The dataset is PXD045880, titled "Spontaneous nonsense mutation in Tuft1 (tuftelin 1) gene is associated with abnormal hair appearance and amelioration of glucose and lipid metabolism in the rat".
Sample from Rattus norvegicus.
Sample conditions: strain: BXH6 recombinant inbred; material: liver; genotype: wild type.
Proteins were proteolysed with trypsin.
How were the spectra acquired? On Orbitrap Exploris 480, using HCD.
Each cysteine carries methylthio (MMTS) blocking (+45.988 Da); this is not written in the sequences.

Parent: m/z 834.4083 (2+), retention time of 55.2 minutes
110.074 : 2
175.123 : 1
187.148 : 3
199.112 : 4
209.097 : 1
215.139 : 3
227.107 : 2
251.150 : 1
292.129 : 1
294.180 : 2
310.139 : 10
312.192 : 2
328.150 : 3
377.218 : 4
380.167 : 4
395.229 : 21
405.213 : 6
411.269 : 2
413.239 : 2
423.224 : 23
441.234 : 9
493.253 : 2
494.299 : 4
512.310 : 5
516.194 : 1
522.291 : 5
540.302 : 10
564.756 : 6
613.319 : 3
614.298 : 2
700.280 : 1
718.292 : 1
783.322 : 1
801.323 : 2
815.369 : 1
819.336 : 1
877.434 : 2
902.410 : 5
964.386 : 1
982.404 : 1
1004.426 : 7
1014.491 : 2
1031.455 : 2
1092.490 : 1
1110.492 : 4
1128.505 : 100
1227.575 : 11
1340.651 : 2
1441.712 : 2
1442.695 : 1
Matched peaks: y5 (613.319), y8 +SSD (902.410), y9 +E (1031.455), y10 +P (1128.505), y10^2 (564.756), y11 +V (1227.575), y12 +L (1340.651), y13 +T (1441.712), b3 +EPT (328.150), b4 +L (441.234), b5 +V (540.302), y10-18 (1110.492), b3-18 (310.139), b4-18 (423.224), b5-18 (522.291), a4 (413.239), a5 (512.310), int. TL (215.139), int. PTL-18 (294.180), int. PTL (312.192), int. PESSD (516.194)
Match: EPTLVPESSDTTTYK - very high
Modified residues: none
Elemental formula: C72H114N16O29
Explained intensity: 71%
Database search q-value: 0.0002
Order taken from the database: E1-P2, S8-D10, T11-K15